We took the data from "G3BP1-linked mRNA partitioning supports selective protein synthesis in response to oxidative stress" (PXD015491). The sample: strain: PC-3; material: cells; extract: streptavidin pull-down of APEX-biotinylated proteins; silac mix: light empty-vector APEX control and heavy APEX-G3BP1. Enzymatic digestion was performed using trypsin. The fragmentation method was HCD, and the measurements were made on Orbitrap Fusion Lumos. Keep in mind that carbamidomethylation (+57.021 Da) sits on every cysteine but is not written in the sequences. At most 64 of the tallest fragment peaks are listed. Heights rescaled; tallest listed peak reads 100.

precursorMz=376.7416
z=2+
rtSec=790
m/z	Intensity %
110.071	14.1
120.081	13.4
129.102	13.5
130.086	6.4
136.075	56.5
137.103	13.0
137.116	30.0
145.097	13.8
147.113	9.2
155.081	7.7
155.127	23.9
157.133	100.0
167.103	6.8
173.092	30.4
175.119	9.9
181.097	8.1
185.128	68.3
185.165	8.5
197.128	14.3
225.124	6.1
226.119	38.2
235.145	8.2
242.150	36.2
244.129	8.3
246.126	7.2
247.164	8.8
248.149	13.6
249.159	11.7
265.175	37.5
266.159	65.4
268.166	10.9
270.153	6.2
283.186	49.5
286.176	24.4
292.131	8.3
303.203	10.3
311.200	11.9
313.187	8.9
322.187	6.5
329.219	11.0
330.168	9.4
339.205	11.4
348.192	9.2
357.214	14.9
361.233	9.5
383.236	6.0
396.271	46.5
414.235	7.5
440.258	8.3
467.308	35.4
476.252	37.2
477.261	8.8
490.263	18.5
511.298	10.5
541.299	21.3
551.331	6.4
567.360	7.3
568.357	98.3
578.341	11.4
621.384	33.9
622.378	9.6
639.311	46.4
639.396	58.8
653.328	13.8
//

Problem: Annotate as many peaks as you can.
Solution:
155.13 → y(1) +K(+8.01)
283.19 → y(2) +Q
396.27 → y(3) +L
467.31 → y(4) +A
568.36 → y(5) +T
639.40 → y(6) +A
185.13 → b(2) +LA
286.18 → b(3) +T
357.21 → b(4) +A
137.12 → y(1)-H2O
265.18 → y(2)-H2O
266.16 → y(2)-NH3
551.33 → y(5)-NH3
621.38 → y(6)-H2O
311.20 → y(6)-H2O^2
268.17 → b(3)-H2O
339.21 → b(4)-H2O
157.13 → a(2)
329.22 → a(4)
145.10 → int AT-CO
155.08 → int AT-H2O
173.09 → int AT
226.12 → int ATA-H2O
242.15 → int LQ
244.13 → int ATA
313.19 → int ALQ
414.24 → int TALQ

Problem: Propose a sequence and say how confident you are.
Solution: LATALQK(+8.01)
Confidence: confident, 99%

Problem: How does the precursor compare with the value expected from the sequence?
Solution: The theoretical value, m/z 376.7414, yields a relative error of +0.4 ppm.

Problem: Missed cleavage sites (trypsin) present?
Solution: Count: 0.